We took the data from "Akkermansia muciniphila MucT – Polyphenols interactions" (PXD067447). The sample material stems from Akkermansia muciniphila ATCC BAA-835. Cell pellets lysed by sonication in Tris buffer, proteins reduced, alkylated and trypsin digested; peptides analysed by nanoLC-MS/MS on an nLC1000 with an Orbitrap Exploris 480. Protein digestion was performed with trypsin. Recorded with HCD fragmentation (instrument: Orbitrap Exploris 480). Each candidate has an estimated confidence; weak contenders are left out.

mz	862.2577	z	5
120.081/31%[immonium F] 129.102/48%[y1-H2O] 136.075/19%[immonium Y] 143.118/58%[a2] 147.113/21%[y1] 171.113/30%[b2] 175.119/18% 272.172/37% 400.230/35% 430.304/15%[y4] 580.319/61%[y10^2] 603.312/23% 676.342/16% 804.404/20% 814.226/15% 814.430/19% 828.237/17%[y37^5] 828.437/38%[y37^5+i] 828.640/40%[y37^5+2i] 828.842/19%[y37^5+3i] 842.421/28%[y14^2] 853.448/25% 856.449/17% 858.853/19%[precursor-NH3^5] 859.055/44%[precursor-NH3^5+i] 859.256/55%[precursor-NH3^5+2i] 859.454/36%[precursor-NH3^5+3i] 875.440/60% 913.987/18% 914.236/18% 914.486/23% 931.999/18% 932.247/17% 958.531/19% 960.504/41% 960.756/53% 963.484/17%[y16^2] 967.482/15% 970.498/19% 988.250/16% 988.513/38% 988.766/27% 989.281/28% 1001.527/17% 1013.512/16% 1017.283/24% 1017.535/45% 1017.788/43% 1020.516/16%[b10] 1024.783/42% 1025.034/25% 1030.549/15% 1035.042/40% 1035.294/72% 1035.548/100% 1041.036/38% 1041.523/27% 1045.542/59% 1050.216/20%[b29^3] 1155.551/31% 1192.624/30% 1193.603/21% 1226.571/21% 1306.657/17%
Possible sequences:
1. GLANLDAHLDAAAHYKRPVVVAVNKFFDDSREELDAIVK | low
Precursor neutral mass: 4306.252 Da